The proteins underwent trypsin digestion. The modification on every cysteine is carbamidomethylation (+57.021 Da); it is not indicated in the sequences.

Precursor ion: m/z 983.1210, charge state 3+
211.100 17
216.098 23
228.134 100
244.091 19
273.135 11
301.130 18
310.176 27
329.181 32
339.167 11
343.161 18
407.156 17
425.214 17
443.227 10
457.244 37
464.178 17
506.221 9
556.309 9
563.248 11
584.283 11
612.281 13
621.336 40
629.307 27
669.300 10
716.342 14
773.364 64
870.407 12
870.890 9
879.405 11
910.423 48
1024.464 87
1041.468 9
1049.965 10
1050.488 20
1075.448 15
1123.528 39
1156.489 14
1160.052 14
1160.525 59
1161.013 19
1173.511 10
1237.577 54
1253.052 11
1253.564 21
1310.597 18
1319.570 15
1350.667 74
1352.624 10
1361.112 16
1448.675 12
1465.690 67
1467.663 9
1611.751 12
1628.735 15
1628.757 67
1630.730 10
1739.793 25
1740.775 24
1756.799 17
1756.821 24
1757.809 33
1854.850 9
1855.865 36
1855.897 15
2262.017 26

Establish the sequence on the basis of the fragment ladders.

From precursor m/z 983.1210 and charge 3+, the neutral mass comes to 2946.341 Da.

The y series goes from the C-terminus, and its starting value is water plus a proton (19.018):
y2 310.176: +291.158 = possibly K + Y (order not shown)
y3 457.244: +147.068 = F
y4 556.309: +99.065 = V
y5 716.342: +160.033 = C(+57.02)
y6 773.364: +57.022 = G
y7 910.423: +137.059 = H
y8 1024.464: +114.041 = N
y9 1123.528: +99.064 = V
y10 1237.577: +114.049 = N
y11 1350.667: +113.090 = L/I
y12 1465.690: +115.023 = D
y13 1628.757: +163.067 = Y
y14 1756.821: +128.064 = Q
Final y -> MH+: 1190.53 = unidentified residues

The b ladder begins at 1.007 (a proton) and is read from the N-terminus:
b2 228.134: +227.127 = possibly A + R, or L/I + N, or Q + V (order not shown)
b3 329.181: +101.047 = T
b4 443.227: +114.046 = N
b5 629.307: +186.080 = W

Across the two ladders, b 629.307 to the complement of y 1756.821: 562.23 = unidentified residues

Partial sequence: {227.127}TNW{562.23}QYDLNVNHGCVF{291.158}. Any L could be I.

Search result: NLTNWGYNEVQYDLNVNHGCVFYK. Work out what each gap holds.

- NL: calculated 227.127, observed 227.127
- GYNEV: calculated 562.239, observed 562.23
- YK: calculated 291.158, observed 291.158
Total: 2946.340 Da calculated, 2946.341 Da from the precursor.

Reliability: very high
Peak identities:
310.176  y2
457.244  y3
556.309  y4
716.342  y5
773.364  y6
910.423  y7
1024.464  y8
1123.528  y9
1237.577  y10
1350.667  y11
1465.690  y12
1628.757  y13
1756.821  y14
1855.865  y15
2262.017  y18
1253.052  y20²⁺
228.134  b2
329.181  b3
443.227  b4
629.307  b5
1319.570  b22²⁺
1448.675  y12-NH3
1611.751  y13-NH3
1739.793  y14-NH3
870.407  y14-NH3²⁺
1041.468  y17-NH3²⁺
425.214  b4-H2O
612.281  b5-NH3
669.300  b6-NH3
1075.448  b9-NH3
1173.511  b10-H2O
1310.597  b22-H2O²⁺
216.098  int. TN
244.091  int. NE
273.135  int. NW-CO
301.130  int. NW
343.161  int. NEV
407.156  int. YNE
464.178  int. GYNE
506.221  int. YNEV
1253.564  y20²⁺+i
1757.809  y14+i